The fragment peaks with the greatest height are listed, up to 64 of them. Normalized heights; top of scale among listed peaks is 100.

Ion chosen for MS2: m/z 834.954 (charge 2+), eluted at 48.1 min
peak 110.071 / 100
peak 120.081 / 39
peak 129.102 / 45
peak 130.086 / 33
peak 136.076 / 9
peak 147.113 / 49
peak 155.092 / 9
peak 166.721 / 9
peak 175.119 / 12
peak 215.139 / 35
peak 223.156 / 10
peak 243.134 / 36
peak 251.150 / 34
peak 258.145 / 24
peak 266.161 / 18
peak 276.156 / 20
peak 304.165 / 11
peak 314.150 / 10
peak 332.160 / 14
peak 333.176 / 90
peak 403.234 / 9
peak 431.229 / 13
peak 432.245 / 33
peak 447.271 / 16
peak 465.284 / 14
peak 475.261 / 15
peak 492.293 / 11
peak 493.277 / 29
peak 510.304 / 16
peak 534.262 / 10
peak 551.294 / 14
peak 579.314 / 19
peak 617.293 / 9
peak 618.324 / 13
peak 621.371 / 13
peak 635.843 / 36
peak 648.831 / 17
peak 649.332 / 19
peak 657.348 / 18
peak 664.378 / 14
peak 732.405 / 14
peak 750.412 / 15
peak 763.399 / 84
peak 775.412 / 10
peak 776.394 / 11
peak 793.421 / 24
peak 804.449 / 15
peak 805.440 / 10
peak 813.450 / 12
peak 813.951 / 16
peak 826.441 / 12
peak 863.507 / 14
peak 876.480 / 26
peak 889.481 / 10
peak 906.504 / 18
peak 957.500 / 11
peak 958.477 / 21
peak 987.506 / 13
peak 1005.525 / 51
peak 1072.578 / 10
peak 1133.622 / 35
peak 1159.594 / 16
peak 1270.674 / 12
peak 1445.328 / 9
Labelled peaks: 147.113 y1 +K; 276.156 y2 +E; 333.176 y3 +G; 432.245 y4 +V; 579.314 y5 +F; 763.399 y7 +PS; 876.480 y8 +L; 1005.525 y9 +E; 1133.622 y10 +K; 1270.674 y11 +H; 635.843 y11++; 664.378 b5; 793.421 b6 +E; 906.504 b7 +L; 129.102 y1-H2O; 130.086 y1-NH3; 987.506 y9-H2O; 775.412 b6-H2O; 776.394 b6-NH3; 889.481 b7-NH3; 493.277 b8-H2O++; 1072.578 b9-H2O; 258.145 a2; 826.441 prec-NH3++; 215.139 internal EL-CO; 223.156 internal LH-CO; 243.134 internal EL; 251.150 internal LH; 266.161 internal HK; 304.165 internal FVG; 314.150 internal PSF-H2O; 332.160 internal PSF; 431.229 internal PSFV; 617.293 internal PSFVGE; 110.071 Imm-H; 120.081 Imm-F
Peptide: [Carbamyl]-ELLHKELPSFVGEK
How sure: 99%
Modifications: carbamylation on the N-terminus; Intensity explained: 73%; Cleavages seen: 10 of 13; Protein: Protein S100-A2 (S100A2, P29034); Location: 37-50; Protein's organism: Homo sapiens; Precursor neutral mass: 1667.893 Da

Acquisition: The origin of the sample is Homo sapiens. Sample conditions: clinical group: histologically normal; time: adult; material: esophagus; extract: basic reversed-phase peptide fractionation; method: basic reversed-phase fractionation, LTQ Orbitrap Velos; fraction: 24. Digestion protease: trypsin. Precursors were fragmented using HCD.